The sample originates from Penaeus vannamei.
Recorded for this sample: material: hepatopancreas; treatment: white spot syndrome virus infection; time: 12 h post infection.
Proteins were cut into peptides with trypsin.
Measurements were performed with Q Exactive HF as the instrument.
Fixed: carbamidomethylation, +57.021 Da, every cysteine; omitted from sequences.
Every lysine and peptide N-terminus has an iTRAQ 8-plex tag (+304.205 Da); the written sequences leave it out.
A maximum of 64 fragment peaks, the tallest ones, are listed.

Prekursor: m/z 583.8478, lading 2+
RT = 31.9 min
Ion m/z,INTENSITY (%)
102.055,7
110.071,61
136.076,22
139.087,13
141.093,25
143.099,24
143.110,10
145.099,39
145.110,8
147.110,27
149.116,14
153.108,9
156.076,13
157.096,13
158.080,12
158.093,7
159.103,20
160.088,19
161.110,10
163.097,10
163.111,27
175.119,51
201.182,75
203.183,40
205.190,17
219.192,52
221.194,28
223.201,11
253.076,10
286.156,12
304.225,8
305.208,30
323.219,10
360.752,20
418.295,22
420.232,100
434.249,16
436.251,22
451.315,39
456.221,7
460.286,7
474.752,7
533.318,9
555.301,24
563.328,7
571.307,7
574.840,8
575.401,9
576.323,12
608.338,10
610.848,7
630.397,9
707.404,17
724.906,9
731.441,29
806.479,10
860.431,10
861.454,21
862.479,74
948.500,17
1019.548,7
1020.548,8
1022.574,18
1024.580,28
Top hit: MTAVVVSR [very likely]
PTMs: only the fixed ones; Formula: C43[13C]7H91N14[15N]O14S; Theoretical neutral mass: 1165.6796 Da; Precursor error: +1.3 ppm; Explained intensity: 13%; Precursor neutral mass: 1165.681 Da; Order not shown by the fragments: V6-S7
Fragment ions: y1-NH3 (158.09), y1 (175.12), b1 (436.25), y4 (460.29), parent-H2O^2 (574.84), b3 (608.34), y6 (630.40), b4 (707.40), y7 (731.44), b5 (806.48)